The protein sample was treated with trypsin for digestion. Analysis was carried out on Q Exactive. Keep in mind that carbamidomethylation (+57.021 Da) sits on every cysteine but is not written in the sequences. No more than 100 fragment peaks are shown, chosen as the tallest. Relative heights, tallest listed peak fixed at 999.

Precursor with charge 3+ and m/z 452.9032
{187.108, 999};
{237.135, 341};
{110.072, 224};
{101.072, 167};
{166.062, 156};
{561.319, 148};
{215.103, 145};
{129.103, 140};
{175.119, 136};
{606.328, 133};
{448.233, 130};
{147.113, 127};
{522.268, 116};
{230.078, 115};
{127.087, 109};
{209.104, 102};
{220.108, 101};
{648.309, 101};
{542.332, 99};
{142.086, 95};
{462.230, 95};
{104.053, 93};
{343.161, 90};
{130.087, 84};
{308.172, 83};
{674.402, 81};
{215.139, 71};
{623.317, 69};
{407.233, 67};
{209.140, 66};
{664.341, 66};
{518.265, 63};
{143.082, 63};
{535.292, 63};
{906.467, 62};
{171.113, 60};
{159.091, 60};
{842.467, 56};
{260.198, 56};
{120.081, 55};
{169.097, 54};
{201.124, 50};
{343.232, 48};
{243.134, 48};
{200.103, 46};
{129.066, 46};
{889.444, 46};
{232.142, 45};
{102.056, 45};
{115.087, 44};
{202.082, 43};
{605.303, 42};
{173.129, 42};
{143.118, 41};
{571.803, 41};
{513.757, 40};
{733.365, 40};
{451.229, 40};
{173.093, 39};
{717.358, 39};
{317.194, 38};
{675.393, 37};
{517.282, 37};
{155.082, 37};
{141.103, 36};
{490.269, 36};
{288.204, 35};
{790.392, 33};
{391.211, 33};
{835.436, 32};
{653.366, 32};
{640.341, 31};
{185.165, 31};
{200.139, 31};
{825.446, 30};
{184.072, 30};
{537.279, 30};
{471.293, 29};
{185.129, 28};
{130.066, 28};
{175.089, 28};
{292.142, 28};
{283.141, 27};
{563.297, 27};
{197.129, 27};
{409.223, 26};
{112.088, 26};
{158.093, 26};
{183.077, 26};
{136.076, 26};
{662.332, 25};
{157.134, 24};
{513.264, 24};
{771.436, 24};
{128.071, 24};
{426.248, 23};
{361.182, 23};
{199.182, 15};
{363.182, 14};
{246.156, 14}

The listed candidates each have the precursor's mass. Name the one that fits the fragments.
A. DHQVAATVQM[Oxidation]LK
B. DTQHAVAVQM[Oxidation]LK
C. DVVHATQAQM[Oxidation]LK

C
How many b and y ions match? 4 for A, 4 for B and 12 for C.

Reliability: 99%
Ions assigned:
187.108 → a2
110.072 → Imm-H
101.072 → Imm-Q
215.103 → b2
129.103 → y1-18
606.328 → y5
147.113 → y1
522.268 → b5
542.332 → y5-64
104.053 → Imm-M
130.087 → y1-17
308.172 → int(VHA)
623.317 → b6
407.233 → y3
518.265 → y4-17
535.292 → y4
906.467 → y8
260.198 → y2
343.232 → y3-64
889.444 → y8-17
605.303 → b6-18
571.803 → y10^2
513.757 → y9-17^2
733.365 → b7-18
451.229 → b4
717.358 → y6-17
517.282 → y4-18
835.436 → y7
471.293 → y4-64
409.223 → int(VHAT)
513.264 → y9-18^2
771.436 → y7-64